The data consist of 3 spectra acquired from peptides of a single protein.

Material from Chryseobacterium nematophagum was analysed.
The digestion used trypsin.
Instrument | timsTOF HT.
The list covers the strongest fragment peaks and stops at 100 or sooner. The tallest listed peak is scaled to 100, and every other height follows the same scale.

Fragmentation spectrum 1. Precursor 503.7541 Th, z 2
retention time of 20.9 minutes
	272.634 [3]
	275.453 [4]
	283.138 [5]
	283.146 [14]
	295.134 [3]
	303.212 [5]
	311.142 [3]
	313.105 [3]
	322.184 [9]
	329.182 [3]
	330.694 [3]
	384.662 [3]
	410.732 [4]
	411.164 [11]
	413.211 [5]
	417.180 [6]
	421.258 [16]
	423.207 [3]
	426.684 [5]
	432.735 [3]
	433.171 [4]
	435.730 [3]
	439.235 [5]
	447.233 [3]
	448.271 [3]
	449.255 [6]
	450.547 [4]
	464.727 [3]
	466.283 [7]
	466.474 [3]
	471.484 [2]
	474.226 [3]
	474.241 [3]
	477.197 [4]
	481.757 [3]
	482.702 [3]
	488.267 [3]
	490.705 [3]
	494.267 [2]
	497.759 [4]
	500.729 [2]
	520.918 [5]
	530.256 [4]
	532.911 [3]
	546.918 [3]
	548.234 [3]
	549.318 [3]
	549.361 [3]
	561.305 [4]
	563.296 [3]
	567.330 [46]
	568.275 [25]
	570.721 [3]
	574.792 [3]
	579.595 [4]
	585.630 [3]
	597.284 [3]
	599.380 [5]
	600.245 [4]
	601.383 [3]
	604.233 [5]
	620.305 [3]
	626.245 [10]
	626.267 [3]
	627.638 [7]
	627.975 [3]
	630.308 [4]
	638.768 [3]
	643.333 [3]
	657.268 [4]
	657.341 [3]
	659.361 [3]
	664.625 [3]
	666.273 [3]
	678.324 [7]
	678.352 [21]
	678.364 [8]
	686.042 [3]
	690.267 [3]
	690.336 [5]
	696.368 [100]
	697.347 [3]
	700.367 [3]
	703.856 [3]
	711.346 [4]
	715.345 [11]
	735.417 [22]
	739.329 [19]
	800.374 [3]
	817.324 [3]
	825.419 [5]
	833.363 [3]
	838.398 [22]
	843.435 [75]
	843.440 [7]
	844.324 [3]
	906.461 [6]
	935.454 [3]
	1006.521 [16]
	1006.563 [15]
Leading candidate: YFETYRK (prob. 99%)
Matched peaks:
  283.146 a2
  303.212 y2
  311.142 b2
  413.211 y6-H2O(2+)
  448.271 y3-H2O
  449.255 y3-NH3
  466.283 y3
  549.318 y4-H2O
  567.330 y4
  678.352 y5-H2O
  696.368 y5
  825.419 y6-H2O
  843.435 y6

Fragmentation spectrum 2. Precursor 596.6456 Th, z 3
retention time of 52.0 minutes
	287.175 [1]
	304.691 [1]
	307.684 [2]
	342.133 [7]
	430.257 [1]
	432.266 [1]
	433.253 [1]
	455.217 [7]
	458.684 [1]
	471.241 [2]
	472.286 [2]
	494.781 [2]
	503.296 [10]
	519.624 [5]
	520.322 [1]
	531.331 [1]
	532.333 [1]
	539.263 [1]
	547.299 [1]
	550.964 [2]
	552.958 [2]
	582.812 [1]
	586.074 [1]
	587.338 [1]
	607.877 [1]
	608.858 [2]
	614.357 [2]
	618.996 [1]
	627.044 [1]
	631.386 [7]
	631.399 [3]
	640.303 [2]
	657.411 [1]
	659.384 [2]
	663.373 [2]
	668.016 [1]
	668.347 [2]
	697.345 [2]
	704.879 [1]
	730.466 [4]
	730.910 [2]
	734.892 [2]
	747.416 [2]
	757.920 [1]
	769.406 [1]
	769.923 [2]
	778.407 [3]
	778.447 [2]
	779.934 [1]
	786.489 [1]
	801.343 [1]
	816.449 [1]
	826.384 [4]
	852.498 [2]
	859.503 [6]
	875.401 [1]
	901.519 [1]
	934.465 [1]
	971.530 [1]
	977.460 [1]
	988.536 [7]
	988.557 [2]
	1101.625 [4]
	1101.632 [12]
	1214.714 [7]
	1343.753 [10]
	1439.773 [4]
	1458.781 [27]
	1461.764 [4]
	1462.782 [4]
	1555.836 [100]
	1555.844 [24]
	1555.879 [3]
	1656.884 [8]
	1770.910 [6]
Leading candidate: MTPDEILEEVKASGLR (prob. 99%)
Matched peaks:
  307.684 y6-NH3(2+)
  342.133 internal PDE
  430.257 y8(2+)
  455.217 internal PDEI
  494.781 y9(2+)
  503.296 y5
  614.357 y6-NH3
  631.386 y6
  663.373 y12-H2O(2+)
  697.345 internal PDEILE
  730.466 y7
  769.406 y14-H2O(2+)
  859.503 y8
  971.530 y9-NH3
  988.536 y9
  1101.625 y10
  1214.714 y11
  1343.753 y12
  1458.781 y13
  1555.836 y14
  1656.884 y15

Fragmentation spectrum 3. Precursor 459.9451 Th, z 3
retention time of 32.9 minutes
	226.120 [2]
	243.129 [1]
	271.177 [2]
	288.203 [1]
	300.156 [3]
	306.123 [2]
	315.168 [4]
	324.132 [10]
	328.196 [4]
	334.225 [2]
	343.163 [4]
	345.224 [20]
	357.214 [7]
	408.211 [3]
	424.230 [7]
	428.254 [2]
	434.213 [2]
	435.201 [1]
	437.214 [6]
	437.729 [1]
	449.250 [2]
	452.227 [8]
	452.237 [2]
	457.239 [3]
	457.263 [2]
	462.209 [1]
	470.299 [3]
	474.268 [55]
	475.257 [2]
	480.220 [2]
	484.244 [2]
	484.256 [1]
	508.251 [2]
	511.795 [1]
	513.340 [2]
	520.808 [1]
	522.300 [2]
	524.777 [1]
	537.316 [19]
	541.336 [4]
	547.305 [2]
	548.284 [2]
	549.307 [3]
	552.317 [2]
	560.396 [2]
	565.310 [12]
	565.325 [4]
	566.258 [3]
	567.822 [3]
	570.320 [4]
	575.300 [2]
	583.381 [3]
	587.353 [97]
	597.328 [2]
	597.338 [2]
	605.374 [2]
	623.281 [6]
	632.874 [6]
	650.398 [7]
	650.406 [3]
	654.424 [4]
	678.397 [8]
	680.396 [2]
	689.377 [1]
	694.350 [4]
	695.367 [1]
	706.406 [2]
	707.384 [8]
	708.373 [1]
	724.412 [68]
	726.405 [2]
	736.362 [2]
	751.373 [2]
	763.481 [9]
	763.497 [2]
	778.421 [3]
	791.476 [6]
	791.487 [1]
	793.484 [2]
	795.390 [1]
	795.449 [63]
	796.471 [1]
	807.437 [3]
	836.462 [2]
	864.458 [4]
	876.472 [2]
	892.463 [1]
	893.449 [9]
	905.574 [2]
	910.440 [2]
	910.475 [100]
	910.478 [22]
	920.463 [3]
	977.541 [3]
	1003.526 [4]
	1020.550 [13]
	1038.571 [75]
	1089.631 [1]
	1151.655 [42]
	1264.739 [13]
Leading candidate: LLLKDAHIEGIR (prob. 99%)
Matched peaks:
  271.177 y2-NH3
  288.203 y2
  300.156 internal IEG
  315.168 internal KDA
  324.132 internal DAH
  328.196 y3-NH3
  345.224 y3
  357.214 internal LKD
  428.254 internal LKDA
  437.214 internal DAHI
  452.227 internal KDAH
  457.239 y4-NH3
  470.299 internal LLKD
  474.268 y4
  567.822 y10-NH3(2+)
  570.320 y5-NH3
  583.381 b5
  587.353 y5
  632.874 y11(2+)
  654.424 b6
  706.406 y6-H2O
  707.384 y6-NH3
  724.412 y6
  763.481 a7
  778.421 y7-NH3
  791.476 b7
  795.449 y7
  892.463 y8-H2O
  893.449 y8-NH3
  910.475 y8
  1038.571 y9
  1151.655 y10
  1264.739 y11

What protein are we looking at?
NADH-quinone oxidoreductase subunit F (nuoF, A0A3M7TES4).

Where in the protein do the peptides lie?
LLLKDAHIEGIR (5-16), YFETYRK (17-23), MTPDEILEEVKASGLR (36-51).

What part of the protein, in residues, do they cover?
Covered residues: 35/452 (8%).